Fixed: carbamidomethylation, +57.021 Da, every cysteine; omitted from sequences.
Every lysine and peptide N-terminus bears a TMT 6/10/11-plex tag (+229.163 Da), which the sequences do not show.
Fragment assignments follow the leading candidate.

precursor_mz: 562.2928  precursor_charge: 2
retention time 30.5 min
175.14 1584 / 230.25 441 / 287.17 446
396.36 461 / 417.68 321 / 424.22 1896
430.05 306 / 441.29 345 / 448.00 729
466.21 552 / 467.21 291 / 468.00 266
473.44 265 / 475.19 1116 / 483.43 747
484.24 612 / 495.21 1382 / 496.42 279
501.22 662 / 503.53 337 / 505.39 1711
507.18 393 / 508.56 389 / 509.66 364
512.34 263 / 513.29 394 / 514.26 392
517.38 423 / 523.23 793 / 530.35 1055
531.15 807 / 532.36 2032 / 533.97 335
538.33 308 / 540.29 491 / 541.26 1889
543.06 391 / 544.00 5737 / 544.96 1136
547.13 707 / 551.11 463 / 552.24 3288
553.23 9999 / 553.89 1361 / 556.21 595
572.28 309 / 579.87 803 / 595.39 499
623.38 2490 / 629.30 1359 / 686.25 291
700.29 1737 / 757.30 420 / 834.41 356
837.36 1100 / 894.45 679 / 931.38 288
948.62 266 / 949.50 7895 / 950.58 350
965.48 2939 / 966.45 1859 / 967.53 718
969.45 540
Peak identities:
mz,ion
175.14,y(1) +R
501.22,y(4) +PND
572.28,y(5) +A
629.30,y(6) +G
700.29,y(7) +A
837.36,y(8) +H
287.17,b(1) +G
424.22,b(2) +H
495.21,b(3) +A
552.24,b(4) +G
623.38,b(5) +A
834.41,b(7) +PN
949.50,b(8) +D
475.19,b(8)²⁺
931.38,b(8)-H2O
553.23,precursor-H2O²⁺
950.58,b(8) iso1
Leading candidate: GHAGAPNDR (confidence 99%)
Modifications: only the fixed ones
Monoisotopic mass: 1122.5733 Da
Matched intensity: 49%
Species: Rattus norvegicus
Neutral mass: 1122.571 Da

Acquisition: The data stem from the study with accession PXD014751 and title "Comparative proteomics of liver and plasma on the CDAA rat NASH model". Sample organism: Rattus norvegicus. Sample conditions: strain: Han Wistar (RjHan:WI); time: 12 weeks on diet; diet: CDAA and CSAA animals mixed in one TMT plex. The proteins were cleaved with trypsin. Data were collected with CID fragmentation on Orbitrap Fusion Lumos. Fragment masses are of low resolution, good to about 0.5 m/z.